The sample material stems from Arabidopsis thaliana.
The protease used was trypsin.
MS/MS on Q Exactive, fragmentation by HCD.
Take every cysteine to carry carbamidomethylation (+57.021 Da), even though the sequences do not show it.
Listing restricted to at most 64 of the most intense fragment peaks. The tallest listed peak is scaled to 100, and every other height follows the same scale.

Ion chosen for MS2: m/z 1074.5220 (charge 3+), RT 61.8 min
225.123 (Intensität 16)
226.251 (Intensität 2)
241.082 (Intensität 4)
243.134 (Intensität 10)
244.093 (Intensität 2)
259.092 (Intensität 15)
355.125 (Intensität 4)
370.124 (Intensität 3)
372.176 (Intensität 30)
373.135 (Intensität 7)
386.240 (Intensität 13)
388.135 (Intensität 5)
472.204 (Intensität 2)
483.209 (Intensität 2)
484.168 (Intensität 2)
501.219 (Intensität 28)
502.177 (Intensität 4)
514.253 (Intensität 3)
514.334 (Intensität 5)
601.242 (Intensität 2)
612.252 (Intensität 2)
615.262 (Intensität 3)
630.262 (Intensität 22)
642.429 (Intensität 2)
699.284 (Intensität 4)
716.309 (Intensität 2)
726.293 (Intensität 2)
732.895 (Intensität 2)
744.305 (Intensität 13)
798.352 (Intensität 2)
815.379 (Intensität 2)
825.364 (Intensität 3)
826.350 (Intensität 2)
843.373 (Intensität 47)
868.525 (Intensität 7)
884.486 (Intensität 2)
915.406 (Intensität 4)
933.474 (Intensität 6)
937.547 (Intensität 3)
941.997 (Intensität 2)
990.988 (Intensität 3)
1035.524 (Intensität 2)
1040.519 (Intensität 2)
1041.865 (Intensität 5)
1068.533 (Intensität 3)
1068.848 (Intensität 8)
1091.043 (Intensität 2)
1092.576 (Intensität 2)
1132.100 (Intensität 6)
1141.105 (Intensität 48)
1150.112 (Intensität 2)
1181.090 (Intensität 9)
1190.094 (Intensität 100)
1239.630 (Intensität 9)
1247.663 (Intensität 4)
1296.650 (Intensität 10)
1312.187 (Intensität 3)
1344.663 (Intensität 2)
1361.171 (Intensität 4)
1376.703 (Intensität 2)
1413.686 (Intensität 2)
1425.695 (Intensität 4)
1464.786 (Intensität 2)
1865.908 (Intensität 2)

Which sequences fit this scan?
  (ac)-SIEEENVPTTVDSGAADTTVKS(ph)PEKKPAAK: 98%

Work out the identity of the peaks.
225.123 is b2-H2O; 241.082 is internal EE-H2O; 243.134 is b2; 244.093 is internal EN; 259.092 is internal EE; 355.125 is internal EEN-H2O; 370.124 is internal EEE-H2O; 372.176 is b3; 373.135 is internal EEN; 386.240 is y4; 388.135 is internal EEE; 472.204 is internal EENV; 483.209 is b4-H2O; 501.219 is b4; 502.177 is internal EEEN; 514.253 is internal PTTVD; 514.334 is y5; 612.252 is b5-H2O; 630.262 is b5; 642.429 is y6; 716.309 is a6; 726.293 is b6-H2O; 732.895 is y13++; 744.305 is b6; 815.379 is a7; 825.364 is b7-H2O; 826.350 is b7-NH3; 843.373 is b7; 868.525 is y8; 884.486 is y18-H3PO4++; 933.474 is y18++; 937.547 is y9-H3PO4; 941.997 is y19-H3PO4++; 990.988 is y19++; 1035.524 is y9; 1040.519 is y20++; 1041.865 is parent-H3PO4+++; 1068.848 is parent-NH3+++; 1091.043 is y21++; 1092.576 is y22-H3PO4++; 1141.105 is y23-H3PO4++; 1181.090 is y23-H2O++; 1190.094 is y23++; 1239.630 is y24++; 1247.663 is y25-H3PO4++; 1296.650 is y25++; 1312.187 is y26-H3PO4++; 1361.171 is y26++; 1376.703 is y27-H3PO4++; 1425.695 is y27++; 1464.786 is y13

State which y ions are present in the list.
y4, y5, y6, y8, y9, y13, y18, y19, y20, y21, y23, y24, y25, y26 and y27.

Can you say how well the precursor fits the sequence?
The calculated m/z is 1074.5202, so the error is +1.7 ppm.